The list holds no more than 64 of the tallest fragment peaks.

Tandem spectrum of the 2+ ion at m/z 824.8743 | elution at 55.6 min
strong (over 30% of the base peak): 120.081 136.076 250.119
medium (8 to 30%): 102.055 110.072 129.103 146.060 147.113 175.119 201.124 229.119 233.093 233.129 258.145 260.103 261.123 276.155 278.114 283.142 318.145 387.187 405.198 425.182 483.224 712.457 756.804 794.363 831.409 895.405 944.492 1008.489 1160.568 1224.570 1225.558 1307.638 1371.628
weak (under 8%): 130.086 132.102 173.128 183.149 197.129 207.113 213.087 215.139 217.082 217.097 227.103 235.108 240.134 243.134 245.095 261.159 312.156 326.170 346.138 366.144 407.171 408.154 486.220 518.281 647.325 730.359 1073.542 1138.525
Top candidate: NYFSELTM[Oxidation]ELEEK
Probability: 99%
Other possibilities: none in contention
Mods: oxidation on M8; Molecular formula: C72H109N15O27S; Precursor error: +0.1 ppm; Explained intensity: 69%; Bond coverage: 10 of 12; From protein: Microtubule-actin cross-linking factor 1, isoforms 1/2/3/4/5 (MACF1, Q9UPN3); Residues: 720-732; Species: Homo sapiens; Precursor neutral mass: 1647.734 Da; Order not fixed by the main ion series: N1-Y2, S4-E5
Explained peaks: 102.06 E immonium, 120.08 F immonium, 129.10 y1-H2O+, 130.09 y1-NH3+, 136.08 Y immonium, 147.11 y1+, 197.13 internal LT-H2O, 207.11 internal FS-CO, 215.14 internal LT, 217.08 internal SE, 217.10 internal FS-H2O, 235.11 internal FS, 243.13 internal EL, 250.12 a2+, 258.15 y2-H2O+, 260.10 b2-H2O+, 276.16 y2+, 278.11 b2+, 387.19 y3-H2O+, 405.20 y3+, 407.17 b3-H2O+, 408.15 b3-NH3+, 425.18 b3+, 518.28 y4+, 647.33 y5+, 730.36 y6-CH4SO+, 794.36 y6+, 831.41 y7-CH4SO+, 895.41 y7+, 944.49 y8-CH4SO+, 1008.49 y8+, 1073.54 y9-CH4SO+, 1160.57 y10-CH4SO+, 1224.57 y10+, 1307.64 y11-CH4SO+, 1371.63 y11+

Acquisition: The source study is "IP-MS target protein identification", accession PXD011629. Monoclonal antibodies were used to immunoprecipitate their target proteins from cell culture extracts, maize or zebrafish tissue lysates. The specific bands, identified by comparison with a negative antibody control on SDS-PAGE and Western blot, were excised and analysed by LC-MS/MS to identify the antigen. Sample conditions: material: SDS-PAGE gel band of immunoprecipitate; treatment: immunoprecipitation with monoclonal antibody; extract: antibody pull-down, in-gel digest. The digesting enzyme was trypsin. MS2 fragmentation method: HCD.